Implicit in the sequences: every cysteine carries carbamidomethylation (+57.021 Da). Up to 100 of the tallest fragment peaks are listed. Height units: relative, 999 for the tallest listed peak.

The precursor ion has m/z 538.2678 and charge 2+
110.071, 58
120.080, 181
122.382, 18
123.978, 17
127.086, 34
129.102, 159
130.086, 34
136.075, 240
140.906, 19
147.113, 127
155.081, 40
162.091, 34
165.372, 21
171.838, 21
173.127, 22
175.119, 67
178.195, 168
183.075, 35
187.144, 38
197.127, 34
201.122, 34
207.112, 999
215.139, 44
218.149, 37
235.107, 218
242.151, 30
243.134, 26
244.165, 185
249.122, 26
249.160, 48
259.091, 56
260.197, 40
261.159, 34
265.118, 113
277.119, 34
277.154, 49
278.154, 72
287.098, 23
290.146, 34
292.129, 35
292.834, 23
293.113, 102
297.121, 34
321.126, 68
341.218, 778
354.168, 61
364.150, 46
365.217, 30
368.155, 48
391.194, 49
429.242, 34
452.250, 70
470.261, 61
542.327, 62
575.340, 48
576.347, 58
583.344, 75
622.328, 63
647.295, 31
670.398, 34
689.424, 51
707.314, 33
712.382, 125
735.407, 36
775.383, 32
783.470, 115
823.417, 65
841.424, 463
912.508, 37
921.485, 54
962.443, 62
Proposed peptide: SFEELEPPK 99%
Molecular formula: C49H74N10O17
Precursor mass error: -2.1 ppm
Bonds covered: 7 of 8
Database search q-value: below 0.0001
Source protein: Phosphorylase b kinase regulatory subunit beta (PHKB, Q93100)
Location: 684-692
Precursor neutral mass: 1074.521 Da
Matched peaks: 120.080 is F immonium; 129.102 is y1-H2O; 130.086 is y1-NH3; 147.113 is y1; 207.112 is a2; 215.139 is int. EL-CO; 235.107 is b2; 243.134 is int. EL; 244.165 is y2; 249.122 is int. FE-CO; 259.091 is int. EE; 277.119 is int. FE; 341.218 is y3; 364.150 is b3; 452.250 is y4-H2O; 470.261 is y4; 583.344 is y5; 712.382 is y6; 823.417 is y7-H2O; 841.424 is y7

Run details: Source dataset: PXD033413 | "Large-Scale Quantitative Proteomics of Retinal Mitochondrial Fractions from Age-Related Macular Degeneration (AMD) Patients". Sample: Homo sapiens. Cleavage enzyme: trypsin. The experiment used Orbitrap Fusion Lumos as its mass spectrometer.